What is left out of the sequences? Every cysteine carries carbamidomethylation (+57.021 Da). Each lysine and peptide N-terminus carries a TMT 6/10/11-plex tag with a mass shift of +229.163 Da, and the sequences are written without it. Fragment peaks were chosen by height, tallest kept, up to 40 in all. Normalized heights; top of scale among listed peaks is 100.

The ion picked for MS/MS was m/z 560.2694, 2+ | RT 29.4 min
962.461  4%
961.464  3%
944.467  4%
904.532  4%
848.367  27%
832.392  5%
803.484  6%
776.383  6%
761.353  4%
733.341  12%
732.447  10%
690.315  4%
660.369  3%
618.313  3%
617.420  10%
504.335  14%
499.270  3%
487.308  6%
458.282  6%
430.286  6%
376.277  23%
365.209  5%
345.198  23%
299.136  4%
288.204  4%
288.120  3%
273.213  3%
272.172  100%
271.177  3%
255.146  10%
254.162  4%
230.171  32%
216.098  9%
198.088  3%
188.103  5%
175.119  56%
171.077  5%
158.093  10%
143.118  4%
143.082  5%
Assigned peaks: y(1) at 175.12, y(2) at 272.17, b(1) at 345.20, b(2) at 458.28, b(3) at 618.31, b(4) at 733.34, b(5) at 848.37, y(1)-NH3 at 158.09, y(2)-H2O at 254.16, y(2)-NH3 at 255.15, a(2) at 430.29, tag ion at 230.17
Likeliest peptide: DICDDPR
Match confidence: confident
Modified residues: only the fixed ones | Calculated monoisotopic mass: 1118.5229 Da | Bonds covered: 6 of 6 | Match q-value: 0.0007 | Residues whose order the peaks leave open: none
Probable co-eluting peptide: DDTEAAIR/2 at m/z 560.30, with y(2) at 288.20, y(6) at 660.37, b(4) at 690.32, b(5) at 761.35, b(6) at 832.39

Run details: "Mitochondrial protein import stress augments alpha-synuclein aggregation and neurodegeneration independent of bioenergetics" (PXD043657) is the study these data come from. Species: Mus musculus. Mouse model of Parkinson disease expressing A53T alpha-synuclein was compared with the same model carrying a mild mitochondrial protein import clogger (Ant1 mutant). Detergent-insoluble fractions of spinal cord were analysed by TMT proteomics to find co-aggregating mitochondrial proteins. Experimental condition: material: spinal cord, Triton X-100 insoluble fraction; extract: 0.5% Triton X-100 insoluble fraction. The digestion used trypsin. The experiment used Orbitrap Fusion Lumos as its mass spectrometer.